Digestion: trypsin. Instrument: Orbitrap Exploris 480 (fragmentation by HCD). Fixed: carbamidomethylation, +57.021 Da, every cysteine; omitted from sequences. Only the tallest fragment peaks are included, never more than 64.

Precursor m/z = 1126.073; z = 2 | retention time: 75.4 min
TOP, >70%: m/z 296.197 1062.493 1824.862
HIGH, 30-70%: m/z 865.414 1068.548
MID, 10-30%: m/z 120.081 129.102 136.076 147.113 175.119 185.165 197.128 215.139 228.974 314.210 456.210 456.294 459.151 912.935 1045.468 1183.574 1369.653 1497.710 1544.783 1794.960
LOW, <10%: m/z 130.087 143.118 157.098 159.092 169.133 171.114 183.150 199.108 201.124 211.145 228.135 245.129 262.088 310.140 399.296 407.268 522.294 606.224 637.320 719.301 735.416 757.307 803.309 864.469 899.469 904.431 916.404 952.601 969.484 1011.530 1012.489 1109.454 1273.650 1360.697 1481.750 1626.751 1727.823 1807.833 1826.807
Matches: {"LTVIPTEQWDGFEFAQTLR": "99%"}
Modified residues: none; Formula: C104H155N25O31; Theoretical neutral mass: 2250.1321 Da; Bonds covered: 13 of 18; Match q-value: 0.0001; Measured neutral mass: 2250.131 Da; Order not fixed by the main ion series: L1-T2, F14-L18
Peaks accounted for: 1824.862 = y15; 296.197 = b3-H2O; 1068.548 = y9; 197.128 = b2-H2O; 1183.574 = y10; 1369.653 = y11; 912.935 = y15²⁺; 215.139 = b2; 175.119 = y1; 1497.710 = y12; 120.081 = immonium F; 314.210 = b3; 456.210 = int. PTEQ; 735.416 = y6; 864.469 = y7; 1626.751 = y13; 201.124 = int. TV; 1727.823 = y14; 171.114 = int. PT-CO; 199.108 = int. PT; 1807.833 = y15-NH3; 1011.530 = y8; 211.145 = int. IP; 183.150 = int. IP-CO; 159.092 = immonium W; 904.431 = y15-NH3²⁺; 969.484 = y16²⁺